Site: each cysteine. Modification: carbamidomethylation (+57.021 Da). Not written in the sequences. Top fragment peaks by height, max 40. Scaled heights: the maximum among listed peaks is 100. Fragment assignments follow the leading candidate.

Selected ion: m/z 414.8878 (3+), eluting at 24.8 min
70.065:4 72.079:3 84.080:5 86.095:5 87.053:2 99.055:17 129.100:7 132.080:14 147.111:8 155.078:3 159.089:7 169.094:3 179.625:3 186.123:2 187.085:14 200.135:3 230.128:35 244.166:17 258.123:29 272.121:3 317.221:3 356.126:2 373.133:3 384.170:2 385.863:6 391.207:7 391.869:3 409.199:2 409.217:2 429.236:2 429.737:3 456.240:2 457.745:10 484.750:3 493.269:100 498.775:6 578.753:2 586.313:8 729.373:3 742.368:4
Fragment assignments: 70.065 (imm. P); 84.080 (imm. K-NH3); 86.095 (imm. L/I); 129.100 (y1-H2O); 147.111 (y1); 159.089 (imm. W); 186.123 (int(GK)); 230.128 (a2); 244.166 (y2); 258.123 (b2); 373.133 (int(EEN)); 391.207 (y10^3); 409.217 (parent-NH3^3); 429.236 (y7^2); 457.745 (y8^2); 484.750 (y9-NH3^2); 493.269 (y9^2); 586.313 (y10^2); 729.373 (y6)
Rank 1: AWAGKEENIPK
ID confidence: confident, 99%
Modified residues: none; Matched intensity: 72%; Backbone bonds with an ion: 7 of 10; Precursor neutral mass: 1241.642 Da; Residues whose order the peaks leave open: E6-I9

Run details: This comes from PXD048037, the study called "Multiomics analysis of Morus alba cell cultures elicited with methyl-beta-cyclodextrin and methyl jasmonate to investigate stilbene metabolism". The biological material was derived from Morus alba. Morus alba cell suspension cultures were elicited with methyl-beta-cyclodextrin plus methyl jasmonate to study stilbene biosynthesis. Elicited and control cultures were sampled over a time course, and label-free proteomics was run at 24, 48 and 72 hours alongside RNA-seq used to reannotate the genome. Conditions of this sample: material: suspension culture cells; extract: total protein, phenol extraction, tryptic digest. Peptides were generated by digestion with trypsin. Fragmentation: CID; instrument: 6550 iFunnel Q-TOF LC/MS.